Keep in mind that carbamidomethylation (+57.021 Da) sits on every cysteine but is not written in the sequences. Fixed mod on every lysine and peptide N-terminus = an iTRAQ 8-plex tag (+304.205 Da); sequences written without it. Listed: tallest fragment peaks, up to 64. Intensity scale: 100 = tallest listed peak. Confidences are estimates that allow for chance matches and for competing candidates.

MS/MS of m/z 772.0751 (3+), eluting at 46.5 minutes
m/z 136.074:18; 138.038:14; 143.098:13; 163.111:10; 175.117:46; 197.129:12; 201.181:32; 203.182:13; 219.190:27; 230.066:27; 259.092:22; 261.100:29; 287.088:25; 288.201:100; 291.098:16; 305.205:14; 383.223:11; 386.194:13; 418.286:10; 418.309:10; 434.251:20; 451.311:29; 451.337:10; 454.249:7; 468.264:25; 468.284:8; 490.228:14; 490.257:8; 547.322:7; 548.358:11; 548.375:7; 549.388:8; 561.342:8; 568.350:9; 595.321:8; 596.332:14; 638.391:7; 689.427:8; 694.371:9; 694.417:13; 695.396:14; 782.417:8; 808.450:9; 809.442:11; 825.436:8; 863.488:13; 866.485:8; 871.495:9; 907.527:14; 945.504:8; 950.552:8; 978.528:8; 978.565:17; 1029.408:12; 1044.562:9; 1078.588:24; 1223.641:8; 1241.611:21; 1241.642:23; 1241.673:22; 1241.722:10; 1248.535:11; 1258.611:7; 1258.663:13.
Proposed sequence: EFINVAMNIDPEWK
Reliability: 90%
Mods: only the fixed ones
Calculated monoisotopic mass: 2313.2289 Da
Bonds covered: 9 of 13
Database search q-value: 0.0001
Peak identities: 434.251 is b1, 451.311 is y1, 694.417 is b3, 808.450 is b4, 863.488 is y4, 907.527 is b5, 978.528 is y5, 978.565 is b6, 1223.641 is b8

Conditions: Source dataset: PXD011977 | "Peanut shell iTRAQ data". Species sampled: Arachis hypogaea. The sample: run type: fraction series; material: shell; extract: high-pH reversed-phase peptide fraction; itraq channels: mixed treatment conditions. The peptides result from digestion with trypsin. Instrument | TripleTOF 5600.